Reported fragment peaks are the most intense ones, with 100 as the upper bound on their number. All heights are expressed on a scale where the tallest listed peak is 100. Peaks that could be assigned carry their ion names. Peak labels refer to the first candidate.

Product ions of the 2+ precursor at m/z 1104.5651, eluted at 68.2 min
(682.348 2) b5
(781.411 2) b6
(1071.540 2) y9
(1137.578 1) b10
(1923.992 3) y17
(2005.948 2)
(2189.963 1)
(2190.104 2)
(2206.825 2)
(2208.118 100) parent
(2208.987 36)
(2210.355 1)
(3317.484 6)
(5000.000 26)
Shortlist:
  HFHIFVGDLAPEVDQNTIR (possible)

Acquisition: The specimen is from Adineta vaga. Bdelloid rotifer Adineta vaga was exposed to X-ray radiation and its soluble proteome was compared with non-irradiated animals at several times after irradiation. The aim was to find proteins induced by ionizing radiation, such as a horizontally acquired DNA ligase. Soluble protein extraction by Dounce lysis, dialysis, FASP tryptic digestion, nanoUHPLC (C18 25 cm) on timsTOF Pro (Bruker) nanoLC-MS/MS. Proteolysis was carried out with trypsin. MS instrument: timsTOF Pro.